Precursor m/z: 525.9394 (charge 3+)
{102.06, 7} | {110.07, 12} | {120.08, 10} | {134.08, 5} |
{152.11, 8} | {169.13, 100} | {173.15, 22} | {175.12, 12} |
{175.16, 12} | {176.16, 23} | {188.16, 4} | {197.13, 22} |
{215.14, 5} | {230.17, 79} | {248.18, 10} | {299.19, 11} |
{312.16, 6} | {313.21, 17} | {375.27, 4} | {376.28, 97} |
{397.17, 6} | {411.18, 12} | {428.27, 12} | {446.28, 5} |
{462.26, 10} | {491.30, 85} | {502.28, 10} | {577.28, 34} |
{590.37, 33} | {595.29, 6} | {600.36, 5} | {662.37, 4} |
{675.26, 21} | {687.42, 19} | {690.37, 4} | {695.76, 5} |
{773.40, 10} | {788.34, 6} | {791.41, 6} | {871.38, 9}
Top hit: [+229.1629]-S[+79.9663]YDLTPVDK[+229.1629] (prob. 99%)
Modifications: a TMT 6/10/11-plex tag on the N-terminus, phosphorylation on S1 and a TMT 6/10/11-plex tag on K9
Intensity explained: 71%
Cleavages seen: 7 of 8
Species: Homo sapiens
Precursor neutral mass: 1574.796 Da
Stretches of unproven order: Y2-D3
Peak identities:
int PV-CO 169.13
int PV 197.13
int LT 215.14
intact tag 230.17
int PVD 312.16
y1 376.28
b1 397.17
b2-H3PO4 462.26
y2 491.30
b3-H3PO4 577.28
y3 590.37
b3 675.26
y4 687.42
b4-H3PO4 690.37
b4 788.34
b5-H3PO4 791.41
b5-H2O 871.38

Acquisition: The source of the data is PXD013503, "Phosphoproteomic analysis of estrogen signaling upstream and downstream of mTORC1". Taxonomy: Homo sapiens. Recorded for this sample: strain: MCF-7; material: cells; mixed conditions: estrogen; estrogen plus rapamycin. Analysis was carried out on Q Exactive.